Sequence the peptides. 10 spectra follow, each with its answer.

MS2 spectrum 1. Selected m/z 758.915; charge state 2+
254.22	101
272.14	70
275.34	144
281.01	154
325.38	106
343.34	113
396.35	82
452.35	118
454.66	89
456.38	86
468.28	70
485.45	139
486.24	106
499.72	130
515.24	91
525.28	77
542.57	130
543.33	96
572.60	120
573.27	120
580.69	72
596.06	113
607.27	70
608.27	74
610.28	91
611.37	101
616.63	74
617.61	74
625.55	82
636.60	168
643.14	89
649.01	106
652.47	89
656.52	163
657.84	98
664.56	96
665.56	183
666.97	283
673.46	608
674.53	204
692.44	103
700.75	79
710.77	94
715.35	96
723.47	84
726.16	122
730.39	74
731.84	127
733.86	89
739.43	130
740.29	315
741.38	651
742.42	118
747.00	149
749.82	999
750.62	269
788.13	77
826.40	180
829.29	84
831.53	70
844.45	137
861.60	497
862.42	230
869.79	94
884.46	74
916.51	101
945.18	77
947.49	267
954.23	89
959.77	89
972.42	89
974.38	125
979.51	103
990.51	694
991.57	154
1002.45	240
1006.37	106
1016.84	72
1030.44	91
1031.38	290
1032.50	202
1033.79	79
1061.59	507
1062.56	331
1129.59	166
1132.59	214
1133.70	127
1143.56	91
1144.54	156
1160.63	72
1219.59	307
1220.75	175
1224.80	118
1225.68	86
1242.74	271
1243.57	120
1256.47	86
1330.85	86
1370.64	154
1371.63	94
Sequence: IAISAAETSGDLIGAK, very high
Mods: none | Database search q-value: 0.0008
Marked peaks:
275.34 → y3
456.38 → b5
666.97 → y14^2+
673.46 → y7
674.53 → y7 iso1
739.43 → b8-18
749.82 → prec-18^2+
826.40 → b9-18
844.45 → b9
861.60 → y9
862.42 → y9 iso1
884.46 → b10-17
990.51 → y10
991.57 → y10 iso1
1061.59 → y11
1062.56 → y11 iso1
1129.59 → b12
1132.59 → y12
1133.70 → y12 iso1
1219.59 → y13
1220.75 → y13 iso1
1242.74 → b13
1243.57 → b13 iso1

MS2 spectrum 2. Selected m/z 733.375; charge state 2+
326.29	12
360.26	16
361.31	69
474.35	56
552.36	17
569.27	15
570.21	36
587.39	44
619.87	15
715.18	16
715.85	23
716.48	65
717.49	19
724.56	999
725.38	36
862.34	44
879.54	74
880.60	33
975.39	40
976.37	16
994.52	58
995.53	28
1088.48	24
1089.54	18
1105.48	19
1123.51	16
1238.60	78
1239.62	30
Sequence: QVDEDYEIITLK, very high
Mods: none | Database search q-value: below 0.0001
Marked peaks:
361.31 → y3
474.35 → y4
569.27 → b5-18
570.21 → b5-17
587.39 → y5
716.48 → y6
717.49 → y6 iso1
724.56 → prec-18^2+
862.34 → b7-17
879.54 → y7
880.60 → y7 iso1
975.39 → b8-17
976.37 → b8-17 iso1
994.52 → y8
995.53 → y8 iso1
1088.48 → b9-17
1089.54 → b9-17 iso1
1105.48 → b9
1238.60 → y10
1239.62 → y10 iso1

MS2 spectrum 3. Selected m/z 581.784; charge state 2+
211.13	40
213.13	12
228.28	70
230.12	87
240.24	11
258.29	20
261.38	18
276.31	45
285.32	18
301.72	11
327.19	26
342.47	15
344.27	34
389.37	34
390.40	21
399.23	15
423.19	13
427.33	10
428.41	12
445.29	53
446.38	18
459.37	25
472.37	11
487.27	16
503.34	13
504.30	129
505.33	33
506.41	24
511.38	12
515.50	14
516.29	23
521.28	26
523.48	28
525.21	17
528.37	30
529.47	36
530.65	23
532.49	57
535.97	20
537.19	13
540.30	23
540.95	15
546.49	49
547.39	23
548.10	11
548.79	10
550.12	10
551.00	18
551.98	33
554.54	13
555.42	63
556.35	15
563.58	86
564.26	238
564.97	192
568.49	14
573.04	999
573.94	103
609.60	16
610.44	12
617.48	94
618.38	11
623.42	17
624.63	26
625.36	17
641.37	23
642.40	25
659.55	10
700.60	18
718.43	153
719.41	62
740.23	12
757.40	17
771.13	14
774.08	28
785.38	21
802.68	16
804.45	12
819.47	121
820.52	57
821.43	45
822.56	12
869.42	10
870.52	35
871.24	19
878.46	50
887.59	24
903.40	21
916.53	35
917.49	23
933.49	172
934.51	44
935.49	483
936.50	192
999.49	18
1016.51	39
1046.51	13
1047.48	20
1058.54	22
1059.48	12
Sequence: NDNTTIDIEK, very high
Mods: none | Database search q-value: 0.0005
Marked peaks:
230.12 → b2
276.31 → y2
327.19 → b3-17
344.27 → b3
389.37 → y3
445.29 → b4
446.38 → b4 iso1
504.30 → y4
505.33 → y4 iso1
573.04 → prec-18^2+
617.48 → y5
618.38 → y5 iso1
641.37 → b6-18
642.40 → b6-17
718.43 → y6
719.41 → y6 iso1
819.47 → y7
820.52 → y7 iso1
870.52 → b8-17
887.59 → b8
916.53 → y8-17
917.49 → y8-17 iso1
933.49 → y8
934.51 → y8 iso1
1016.51 → b9

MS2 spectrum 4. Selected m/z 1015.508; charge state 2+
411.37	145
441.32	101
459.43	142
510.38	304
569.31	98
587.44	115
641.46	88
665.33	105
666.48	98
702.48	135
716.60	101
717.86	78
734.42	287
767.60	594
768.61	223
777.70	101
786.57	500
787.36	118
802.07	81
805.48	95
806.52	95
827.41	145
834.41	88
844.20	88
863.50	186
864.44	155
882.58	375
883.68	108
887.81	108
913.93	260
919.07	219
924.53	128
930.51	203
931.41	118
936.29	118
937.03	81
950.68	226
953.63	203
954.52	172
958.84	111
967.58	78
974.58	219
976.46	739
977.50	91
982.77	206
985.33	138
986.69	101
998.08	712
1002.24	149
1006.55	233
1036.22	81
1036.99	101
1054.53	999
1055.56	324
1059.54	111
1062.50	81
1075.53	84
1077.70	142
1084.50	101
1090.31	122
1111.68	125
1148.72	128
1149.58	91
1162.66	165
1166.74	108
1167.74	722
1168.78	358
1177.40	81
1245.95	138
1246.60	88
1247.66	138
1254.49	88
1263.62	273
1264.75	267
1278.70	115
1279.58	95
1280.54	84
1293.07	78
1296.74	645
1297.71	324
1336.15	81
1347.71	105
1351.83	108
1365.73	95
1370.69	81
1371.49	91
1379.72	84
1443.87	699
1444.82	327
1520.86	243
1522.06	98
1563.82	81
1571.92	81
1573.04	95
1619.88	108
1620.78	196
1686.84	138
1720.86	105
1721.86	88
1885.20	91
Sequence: GTNADKFEITADTGVVTYK, very high
Mods: none | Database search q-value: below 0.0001
Marked peaks:
411.37 → y3
441.32 → b5-18
510.38 → y4
569.31 → b6-18
587.44 → b6
666.48 → y6
734.42 → b7
767.60 → y7
768.61 → y7 iso1
786.57 → y14^2+
844.20 → y15^2+
863.50 → b8
882.58 → y8
883.68 → y8 iso1
953.63 → y9
976.46 → b9
977.50 → b9 iso1
1006.55 → prec-18^2+
1054.53 → y10
1055.56 → y10 iso1
1059.54 → b10-18
1077.70 → b10
1148.72 → b11
1149.58 → b11 iso1
1167.74 → y11
1168.78 → y11 iso1
1246.60 → b12-17
1263.62 → b12
1264.75 → b12 iso1
1278.70 → y12-18
1279.58 → y12-18 iso1
1296.74 → y12
1297.71 → y12 iso1
1347.71 → b13-17
1443.87 → y13
1444.82 → y13 iso1
1520.86 → b15
1571.92 → y14
1573.04 → y14 iso1
1619.88 → b16
1686.84 → y15
1720.86 → b17
1721.86 → b17 iso1

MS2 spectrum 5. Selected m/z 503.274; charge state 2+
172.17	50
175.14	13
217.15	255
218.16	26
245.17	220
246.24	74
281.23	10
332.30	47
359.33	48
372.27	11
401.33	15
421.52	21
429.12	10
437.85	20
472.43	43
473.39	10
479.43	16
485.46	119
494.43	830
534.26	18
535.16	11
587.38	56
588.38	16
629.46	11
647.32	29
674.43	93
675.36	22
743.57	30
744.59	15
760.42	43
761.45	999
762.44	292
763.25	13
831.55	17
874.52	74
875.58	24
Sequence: MLSSDLLAR, very high
Mods: none | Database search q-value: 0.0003
Marked peaks:
175.14 → y1
217.15 → a2
245.17 → b2
332.30 → b3
359.33 → y3
437.85 → y8^2+
472.43 → y4
473.39 → y4 iso1
494.43 → prec-18^2+
534.26 → b5
587.38 → y5
588.38 → y5 iso1
647.32 → b6
674.43 → y6
675.36 → y6 iso1
743.57 → y7-18
744.59 → y7-18 iso1
760.42 → b7
761.45 → y7
762.44 → y7 iso1
874.52 → y8
875.58 → y8 iso1

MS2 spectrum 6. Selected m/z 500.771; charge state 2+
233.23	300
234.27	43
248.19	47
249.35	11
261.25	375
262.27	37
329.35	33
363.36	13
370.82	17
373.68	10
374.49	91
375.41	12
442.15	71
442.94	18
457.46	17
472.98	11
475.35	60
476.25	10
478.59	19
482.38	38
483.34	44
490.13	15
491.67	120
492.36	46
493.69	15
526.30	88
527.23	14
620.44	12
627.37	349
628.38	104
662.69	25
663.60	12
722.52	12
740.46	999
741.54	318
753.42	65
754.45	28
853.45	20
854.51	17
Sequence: FLITYDTK, very high
Mods: none | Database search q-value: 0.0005
Marked peaks:
233.23 → a2
248.19 → y2
261.25 → b2
374.49 → b3
375.41 → b3 iso1
475.35 → b4
476.25 → b4 iso1
491.67 → prec-18^2+
526.30 → y4
527.23 → y4 iso1
627.37 → y5
628.38 → y5 iso1
740.46 → y6
741.54 → y6 iso1
753.42 → b6
754.45 → b6 iso1

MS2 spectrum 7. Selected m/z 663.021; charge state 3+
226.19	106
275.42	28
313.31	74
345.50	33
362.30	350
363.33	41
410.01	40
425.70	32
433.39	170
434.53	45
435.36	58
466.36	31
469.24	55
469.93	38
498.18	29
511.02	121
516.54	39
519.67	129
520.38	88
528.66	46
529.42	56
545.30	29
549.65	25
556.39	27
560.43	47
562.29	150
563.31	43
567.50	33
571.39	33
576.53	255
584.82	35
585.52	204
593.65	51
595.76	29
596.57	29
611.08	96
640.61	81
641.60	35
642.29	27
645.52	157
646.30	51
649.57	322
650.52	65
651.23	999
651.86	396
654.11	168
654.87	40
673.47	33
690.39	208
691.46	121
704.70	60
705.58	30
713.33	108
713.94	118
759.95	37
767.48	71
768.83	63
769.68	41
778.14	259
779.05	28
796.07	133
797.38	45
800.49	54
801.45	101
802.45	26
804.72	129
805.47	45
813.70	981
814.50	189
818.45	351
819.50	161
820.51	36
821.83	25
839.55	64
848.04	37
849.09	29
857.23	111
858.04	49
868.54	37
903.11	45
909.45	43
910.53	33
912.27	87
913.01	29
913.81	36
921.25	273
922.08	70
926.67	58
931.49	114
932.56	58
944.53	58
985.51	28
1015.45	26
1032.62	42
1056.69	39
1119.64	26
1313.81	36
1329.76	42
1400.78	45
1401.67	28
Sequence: SPKPPFITSTLQQEASQK, very high
Mods: none | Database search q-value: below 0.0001
Marked peaks:
313.31 → b3
362.30 → y3
363.33 → y3 iso1
433.39 → y4
434.53 → y4 iso1
545.30 → y5-17
560.43 → y10^2+
562.29 → y5
563.31 → y5 iso1
576.53 → b11-18^2+
585.52 → b11^2+
611.08 → y11^2+
640.61 → b12-18^2+
649.57 → b12^2+
690.39 → y6
691.46 → y6 iso1
713.33 → b13^2+
767.48 → b7
778.14 → b14^2+
801.45 → y7-17
802.45 → y7-17 iso1
804.72 → b15-18^2+
813.70 → b15^2+
818.45 → y7
819.50 → y7 iso1
857.23 → b16^2+
868.54 → b8
912.27 → b17-18^2+
921.25 → b17^2+
931.49 → y8
932.56 → y8 iso1
1032.62 → y9
1056.69 → b10
1119.64 → y10

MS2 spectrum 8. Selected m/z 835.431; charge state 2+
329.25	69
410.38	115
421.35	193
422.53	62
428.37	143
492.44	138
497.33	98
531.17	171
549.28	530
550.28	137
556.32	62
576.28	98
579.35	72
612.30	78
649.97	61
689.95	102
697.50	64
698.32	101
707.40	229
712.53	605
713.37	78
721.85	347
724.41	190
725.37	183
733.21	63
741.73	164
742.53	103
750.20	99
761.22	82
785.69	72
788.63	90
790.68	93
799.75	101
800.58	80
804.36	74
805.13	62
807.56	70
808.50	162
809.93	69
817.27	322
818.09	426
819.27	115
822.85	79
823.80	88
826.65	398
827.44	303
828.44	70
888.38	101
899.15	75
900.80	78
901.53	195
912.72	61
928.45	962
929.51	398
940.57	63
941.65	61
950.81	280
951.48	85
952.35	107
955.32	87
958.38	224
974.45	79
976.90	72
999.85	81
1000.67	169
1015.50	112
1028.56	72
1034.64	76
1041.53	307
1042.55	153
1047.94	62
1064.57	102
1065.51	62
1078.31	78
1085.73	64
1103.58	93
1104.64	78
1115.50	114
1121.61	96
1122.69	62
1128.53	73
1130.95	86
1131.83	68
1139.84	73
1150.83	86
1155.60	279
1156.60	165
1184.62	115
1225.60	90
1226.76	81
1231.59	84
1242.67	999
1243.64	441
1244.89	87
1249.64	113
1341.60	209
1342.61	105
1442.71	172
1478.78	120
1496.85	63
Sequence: VAGTVSNLTDYGAFVR, very high
Mods: none | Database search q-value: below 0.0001
Marked peaks:
329.25 → b4
421.35 → y3
422.53 → y3 iso1
428.37 → b5
492.44 → y4
497.33 → b6-18
549.28 → y5
550.28 → y5 iso1
612.30 → b7-17
712.53 → y6
713.37 → y6 iso1
721.85 → y13^2+
724.41 → b8-18
826.65 → prec-18^2+
928.45 → y8
929.51 → y8 iso1
940.57 → b10-18
958.38 → b10
1041.53 → y9
1042.55 → y9 iso1
1103.58 → b11-18
1121.61 → b11
1122.69 → b11 iso1
1155.60 → y10
1156.60 → y10 iso1
1225.60 → y11-17
1226.76 → y11-17 iso1
1231.59 → b13-18
1242.67 → y11
1243.64 → y11 iso1
1249.64 → b13
1341.60 → y12
1342.61 → y12 iso1
1442.71 → y13
1478.78 → b15-17

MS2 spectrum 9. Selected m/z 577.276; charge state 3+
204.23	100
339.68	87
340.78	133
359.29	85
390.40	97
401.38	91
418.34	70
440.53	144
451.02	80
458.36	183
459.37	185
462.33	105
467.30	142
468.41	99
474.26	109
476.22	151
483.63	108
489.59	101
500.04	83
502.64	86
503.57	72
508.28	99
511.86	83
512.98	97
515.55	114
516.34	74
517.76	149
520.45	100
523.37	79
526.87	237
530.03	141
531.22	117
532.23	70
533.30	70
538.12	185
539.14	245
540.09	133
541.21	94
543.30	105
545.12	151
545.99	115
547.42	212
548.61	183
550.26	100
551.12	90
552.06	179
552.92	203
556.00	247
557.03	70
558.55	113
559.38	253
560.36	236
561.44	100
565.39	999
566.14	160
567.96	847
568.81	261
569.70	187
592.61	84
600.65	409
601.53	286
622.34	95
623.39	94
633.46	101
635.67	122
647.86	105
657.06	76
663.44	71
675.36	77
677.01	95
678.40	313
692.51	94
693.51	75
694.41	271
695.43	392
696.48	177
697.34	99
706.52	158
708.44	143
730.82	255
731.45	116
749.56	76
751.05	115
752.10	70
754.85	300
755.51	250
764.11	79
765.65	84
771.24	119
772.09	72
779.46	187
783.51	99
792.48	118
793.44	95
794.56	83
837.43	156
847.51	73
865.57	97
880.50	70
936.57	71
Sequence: KLYM[Oxidation]GVGDATMEVDGK, very high
Mods: oxidation on M4 | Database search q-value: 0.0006
Marked peaks:
204.23 → y2
418.34 → y4
483.63 → y9^2+
511.86 → y10^2+
526.87 → b10^2+
547.42 → y5
592.61 → b11^2+
657.06 → b12^2+
663.44 → y13^2+
678.40 → y6
706.52 → b13^2+
708.44 → b6
754.85 → b14-18^2+
764.11 → b14^2+
779.46 → y7
792.48 → b15^2+ or y15-18^2+
880.50 → b8

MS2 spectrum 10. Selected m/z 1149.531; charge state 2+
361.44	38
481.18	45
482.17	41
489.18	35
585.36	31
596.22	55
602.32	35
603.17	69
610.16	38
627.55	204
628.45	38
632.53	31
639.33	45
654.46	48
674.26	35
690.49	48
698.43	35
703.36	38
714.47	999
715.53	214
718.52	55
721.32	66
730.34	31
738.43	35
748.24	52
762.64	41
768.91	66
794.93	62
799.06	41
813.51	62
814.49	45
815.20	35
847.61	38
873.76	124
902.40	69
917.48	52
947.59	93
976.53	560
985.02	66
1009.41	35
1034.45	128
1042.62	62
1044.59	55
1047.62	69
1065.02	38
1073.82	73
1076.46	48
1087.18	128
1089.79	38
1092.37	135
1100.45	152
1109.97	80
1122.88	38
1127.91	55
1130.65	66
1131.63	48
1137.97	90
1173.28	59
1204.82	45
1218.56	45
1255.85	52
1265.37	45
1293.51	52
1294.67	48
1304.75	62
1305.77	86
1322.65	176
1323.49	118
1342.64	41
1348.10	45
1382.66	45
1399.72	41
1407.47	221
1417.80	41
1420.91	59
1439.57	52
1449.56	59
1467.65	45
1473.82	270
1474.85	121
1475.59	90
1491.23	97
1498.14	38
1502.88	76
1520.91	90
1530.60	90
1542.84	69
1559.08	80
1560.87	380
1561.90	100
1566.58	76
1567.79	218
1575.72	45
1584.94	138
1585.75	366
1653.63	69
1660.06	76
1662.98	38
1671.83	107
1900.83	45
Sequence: SADDSYVSGPDDIYVSPNQIR, high
Mods: none | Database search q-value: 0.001
Marked peaks:
627.55 → y5
628.45 → y5 iso1
639.33 → b6
714.47 → y6
715.53 → y6 iso1
738.43 → b7
813.51 → y7
976.53 → y8
1076.46 → b11-18
1089.79 → y9
1204.82 → y10
1322.65 → b13
1323.49 → b13 iso1
1399.72 → y12-17
1467.65 → b14-18
1473.82 → y13
1474.85 → y13 iso1
1542.84 → y14-18
1560.87 → y14
1561.90 → y14 iso1
1567.79 → b15-17
1584.94 → b15
1660.06 → y15
1671.83 → b16

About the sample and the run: Species listed for the study: Bathymodiolus thermophilus and Bathymodiolus azoricus. The sample: material: gill tissue. Protein cleavage by trypsin. Low-resolution MS/MS; allow 0.5 m/z on fragment masses.